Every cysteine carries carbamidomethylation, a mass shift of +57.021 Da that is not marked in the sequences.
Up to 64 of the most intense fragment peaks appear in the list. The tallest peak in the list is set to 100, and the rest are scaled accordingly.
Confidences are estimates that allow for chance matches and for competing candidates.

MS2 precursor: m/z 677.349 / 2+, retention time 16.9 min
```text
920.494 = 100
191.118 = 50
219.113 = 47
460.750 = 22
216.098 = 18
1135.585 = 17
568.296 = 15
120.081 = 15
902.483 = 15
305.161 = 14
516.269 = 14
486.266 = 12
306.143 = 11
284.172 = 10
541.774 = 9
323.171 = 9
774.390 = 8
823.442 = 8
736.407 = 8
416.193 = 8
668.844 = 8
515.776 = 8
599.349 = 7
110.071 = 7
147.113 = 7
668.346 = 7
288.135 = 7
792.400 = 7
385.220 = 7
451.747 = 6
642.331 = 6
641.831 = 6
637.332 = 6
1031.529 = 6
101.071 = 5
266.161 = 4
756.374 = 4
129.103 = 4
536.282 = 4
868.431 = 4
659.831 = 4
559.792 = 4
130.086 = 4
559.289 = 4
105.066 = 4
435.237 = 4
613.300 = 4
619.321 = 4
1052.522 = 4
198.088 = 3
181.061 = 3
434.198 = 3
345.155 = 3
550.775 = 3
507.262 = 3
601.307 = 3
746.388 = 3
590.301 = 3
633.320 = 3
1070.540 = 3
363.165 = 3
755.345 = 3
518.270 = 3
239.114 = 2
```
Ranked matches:
- AFSQPSHLTTHK, 99%
PTMs: none; Share of listed intensity explained: 85%; Backbone bonds with an ion: 11 of 11; Precursor neutral mass: 1352.683 Da; Residues the ladder does not order: none
Matched peaks:
```text
920.494 = 100 y8
191.118 = 50 a2
219.113 = 47 b2
460.750 = 22 y8++
216.098 = 18 int SQ
1135.585 = 17 y10
568.296 = 15 y10++
120.081 = 15 imm(F)
902.483 = 15 y8-H2O
305.161 = 14 unknown
516.269 = 14 y9-NH3++
486.266 = 12 y4
306.143 = 11 b3
284.172 = 10 y2
541.774 = 9 unknown
323.171 = 9 unknown
774.390 = 8 unknown
823.442 = 8 y7
736.407 = 8 y6
416.193 = 8 b4-H2O
668.844 = 8 precursor-H2O++ isotope
515.776 = 8 y9-H2O++
599.349 = 7 y5
110.071 = 7 imm(H)
147.113 = 7 y1
668.346 = 7 precursor-H2O++
288.135 = 7 b3-H2O
792.400 = 7 unknown
385.220 = 7 y3
451.747 = 6 y8-H2O++
642.331 = 6 y11++ isotope
641.831 = 6 y11++
637.332 = 6 int PSHLTT
1031.529 = 6 y9-NH3
101.071 = 5 imm(Q)
266.161 = 4 y2-H2O
756.374 = 4 unknown
129.103 = 4 y1-H2O
536.282 = 4 int PSHLT
868.431 = 4 b8
659.831 = 4 unknown
559.792 = 4 y10-H2O++ isotope
130.086 = 4 y1-NH3
559.289 = 4 y10-H2O++
105.066 = 4 unknown
435.237 = 4 int PSHL
613.300 = 4 unknown
619.321 = 4 unknown
1052.522 = 4 b10-H2O
198.088 = 3 int SQ-H2O
181.061 = 3 unknown
434.198 = 3 b4
345.155 = 3 int FSQ-H2O
550.775 = 3 unknown
507.262 = 3 unknown
601.307 = 3 unknown
746.388 = 3 unknown
590.301 = 3 unknown
633.320 = 3 y11-NH3++
1070.540 = 3 unknown
363.165 = 3 int FSQ
755.345 = 3 b7
518.270 = 3 unknown
239.114 = 2 int TH
```

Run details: The fragments were produced by HCD. Material: synthetic peptides.